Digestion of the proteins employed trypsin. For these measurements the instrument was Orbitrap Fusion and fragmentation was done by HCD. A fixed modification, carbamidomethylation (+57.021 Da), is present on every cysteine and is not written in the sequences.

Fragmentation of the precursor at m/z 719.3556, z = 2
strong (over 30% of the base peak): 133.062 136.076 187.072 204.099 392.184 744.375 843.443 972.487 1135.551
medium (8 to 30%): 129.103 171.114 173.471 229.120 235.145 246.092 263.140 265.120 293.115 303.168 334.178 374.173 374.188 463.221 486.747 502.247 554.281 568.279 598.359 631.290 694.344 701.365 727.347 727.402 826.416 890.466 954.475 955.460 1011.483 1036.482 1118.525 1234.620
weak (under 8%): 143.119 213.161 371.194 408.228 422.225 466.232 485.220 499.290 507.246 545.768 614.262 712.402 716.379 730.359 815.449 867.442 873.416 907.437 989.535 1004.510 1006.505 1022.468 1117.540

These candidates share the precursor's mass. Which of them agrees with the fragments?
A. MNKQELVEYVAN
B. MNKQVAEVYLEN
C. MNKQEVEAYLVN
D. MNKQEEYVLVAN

A. For the b and y ions, the match counts are 17 for A, 4 for B, 6 for C and 11 for D.

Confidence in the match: 0.95
Next best: NMKQELVEYVAN - 0.05
Fragment matches for the leading candidate:
| m/z | ion |
|---|---|
| 133.062 | y1 |
| 204.099 | y2 |
| 303.168 | y3 |
| 466.232 | y4 |
| 694.344 | y6 |
| 246.092 | b2 |
| 374.188 | b3 |
| 502.247 | b4 |
| 631.290 | b5 |
| 744.375 | b6 |
| 843.443 | b7 |
| 422.225 | b7^2 |
| 972.487 | b8 |
| 486.747 | b8^2 |
| 1135.551 | b9 |
| 568.279 | b9^2 |
| 1234.620 | b10 |
| 187.072 | y2-NH3 |
| 485.220 | b4-NH3 |
| 614.262 | b5-NH3 |
| 727.347 | b6-NH3 |
| 826.416 | b7-NH3 |
| 954.475 | b8-H2O |
| 955.460 | b8-NH3 |
| 1117.540 | b9-H2O |
| 1118.525 | b9-NH3 |
| 716.379 | a6 |
| 815.449 | a7 |
| 143.119 | internal-VA-CO |
| 171.114 | internal-VA |
| 213.161 | internal-LV |
| 229.120 | internal-VE |
| 235.145 | internal-YV-CO |
| 263.140 | internal-YV |
| 265.120 | internal-EY-CO |
| 293.115 | internal-EY |
| 334.178 | internal-YVA |
| 371.194 | internal-QEL |
| 374.173 | internal-VEY-H2O |
| 392.184 | internal-VEY |
| 463.221 | internal-EYVA |
| 499.290 | internal-KQEL |
| 136.076 | Y immonium |